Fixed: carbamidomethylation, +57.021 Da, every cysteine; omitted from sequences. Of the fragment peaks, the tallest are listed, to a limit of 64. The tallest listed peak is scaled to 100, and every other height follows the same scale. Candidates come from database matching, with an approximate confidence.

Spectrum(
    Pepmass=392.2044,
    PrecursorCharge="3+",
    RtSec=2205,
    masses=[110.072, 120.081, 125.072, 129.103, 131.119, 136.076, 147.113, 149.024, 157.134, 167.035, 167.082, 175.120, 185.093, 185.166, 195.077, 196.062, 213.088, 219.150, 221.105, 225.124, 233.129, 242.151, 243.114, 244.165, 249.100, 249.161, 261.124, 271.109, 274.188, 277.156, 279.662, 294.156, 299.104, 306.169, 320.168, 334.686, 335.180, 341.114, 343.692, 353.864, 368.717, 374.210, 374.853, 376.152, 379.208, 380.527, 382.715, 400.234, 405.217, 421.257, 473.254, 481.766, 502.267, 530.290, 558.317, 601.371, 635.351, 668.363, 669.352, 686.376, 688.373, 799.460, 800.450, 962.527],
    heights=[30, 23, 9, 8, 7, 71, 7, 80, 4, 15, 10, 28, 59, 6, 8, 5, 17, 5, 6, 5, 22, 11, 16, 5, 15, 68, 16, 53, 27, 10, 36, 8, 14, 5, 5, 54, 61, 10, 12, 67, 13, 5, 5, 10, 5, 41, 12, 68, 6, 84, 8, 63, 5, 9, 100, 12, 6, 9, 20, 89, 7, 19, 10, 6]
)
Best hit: DPYIQHFVR [99%]
Mods: none | Monoisotopic mass: 1173.5931 Da | Error: -1.5 ppm | Matched intensity: 69% | Taxon: Homo sapiens | Stretches of unproven order: none
Peak assignments: 110.072 (immonium H), 120.081 (immonium F), 136.076 (immonium Y), 175.120 (y1), 185.093 (a2), 195.077 (b2-18), 213.088 (b2), 233.129 (int PY-28), 242.151 (int IQ), 249.161 (int YI-28), 261.124 (int PY), 274.188 (y2), 277.156 (int YI), 279.662 (y4^2+), 335.180 (y5-17^2+), 343.692 (y5^2+), 353.864 (y8^3+), 374.210 (int PYI), 376.152 (b3), 379.208 (int IQH), 400.234 (y6^2+), 405.217 (int YIQ), 421.257 (y3), 473.254 (y7-17^2+), 481.766 (y7^2+), 502.267 (int PYIQ), 530.290 (y8^2+), 558.317 (y4), 669.352 (y5-17), 686.376 (y5), 799.460 (y6), 962.527 (y7)

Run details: The specimen is from Homo sapiens. The technique used to fragment the peptides was HCD.